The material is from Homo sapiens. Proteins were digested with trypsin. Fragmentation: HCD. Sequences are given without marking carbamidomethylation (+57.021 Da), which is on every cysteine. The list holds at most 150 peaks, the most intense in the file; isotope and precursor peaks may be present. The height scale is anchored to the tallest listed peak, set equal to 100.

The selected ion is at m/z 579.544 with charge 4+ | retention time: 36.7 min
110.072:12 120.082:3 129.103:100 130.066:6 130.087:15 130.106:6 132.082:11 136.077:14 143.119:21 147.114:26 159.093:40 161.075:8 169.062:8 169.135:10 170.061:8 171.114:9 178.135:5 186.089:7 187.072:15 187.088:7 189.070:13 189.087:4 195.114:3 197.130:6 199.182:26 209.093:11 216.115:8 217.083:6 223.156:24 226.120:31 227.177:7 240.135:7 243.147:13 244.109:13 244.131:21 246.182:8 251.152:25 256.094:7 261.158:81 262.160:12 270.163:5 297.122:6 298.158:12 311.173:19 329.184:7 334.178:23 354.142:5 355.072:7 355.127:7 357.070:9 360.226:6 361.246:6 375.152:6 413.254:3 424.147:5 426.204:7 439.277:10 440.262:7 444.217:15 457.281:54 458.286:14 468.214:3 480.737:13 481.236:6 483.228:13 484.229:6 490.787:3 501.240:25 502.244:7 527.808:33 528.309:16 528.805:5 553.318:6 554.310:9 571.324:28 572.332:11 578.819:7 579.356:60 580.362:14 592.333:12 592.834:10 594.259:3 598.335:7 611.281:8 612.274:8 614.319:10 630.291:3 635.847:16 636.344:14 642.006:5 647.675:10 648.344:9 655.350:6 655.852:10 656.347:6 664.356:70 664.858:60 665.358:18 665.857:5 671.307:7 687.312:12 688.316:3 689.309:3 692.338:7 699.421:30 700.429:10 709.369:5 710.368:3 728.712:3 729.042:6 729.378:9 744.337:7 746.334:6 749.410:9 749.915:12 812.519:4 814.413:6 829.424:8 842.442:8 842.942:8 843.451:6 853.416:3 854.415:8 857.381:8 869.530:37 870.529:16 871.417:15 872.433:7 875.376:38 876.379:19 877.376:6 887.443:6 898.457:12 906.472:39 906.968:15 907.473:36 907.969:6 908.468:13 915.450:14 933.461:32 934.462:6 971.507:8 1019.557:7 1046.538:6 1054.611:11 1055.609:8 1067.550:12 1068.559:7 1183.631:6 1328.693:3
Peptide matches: {"MGWKEGEGLGSEGQGIKNPVNK": "99%"}
Molecular formula: C99H159N29O33S | Theoretical neutral mass: 2314.1376 Da | Explained intensity: 50% | Source protein: SURP and G-patch domain-containing protein 1 (SUGP1, Q8IWZ8) | Protein positions: 573-594 | Neutral mass: 2314.147 Da
Annotation: y1-H2O (129.103), y1-NH3 (130.087), y1-H2O isotope (130.106), y1 (147.114), immonium W (159.093), a2 (161.075), b2 (189.070), y2-H2O (243.147), y2-NH3 (244.131), y2 (261.158), y2 isotope (262.160), int(NPV) (311.173), y3 (360.226), b3 (375.152), int(GIKN) (413.254), y4 (457.281), y4 isotope (458.286), y9-NH3++ (490.787), y10++ (527.808), y10++ isotope (528.309), y5 (571.324), y5 isotope (572.332), y11++ (592.333), y11++ isotope (592.834), y12++ (635.847), y12++ isotope (636.344), y19+++ (647.675), y13-H2O++ (655.350), y13-H2O++ isotope (655.852), y13++ (664.356), y13++ isotope (664.858), y13++ 2nd isotope (665.358), y13++ 3rd isotope (665.857), b6-H2O (671.307), b6 (689.309), y6 (699.421), y6 isotope (700.429), y21+++ (728.712), y21+++ isotope (729.042), y21+++ 2nd isotope (729.378), y15++ (749.410), y15++ isotope (749.915), y17++ (842.442), y17++ isotope (842.942), y8 (869.530), y8 isotope (870.529), b8 (875.376), b8 isotope (876.379), b8 2nd isotope (877.376), y18-NH3++ (898.457), y10 (1054.611), y10 isotope (1055.609)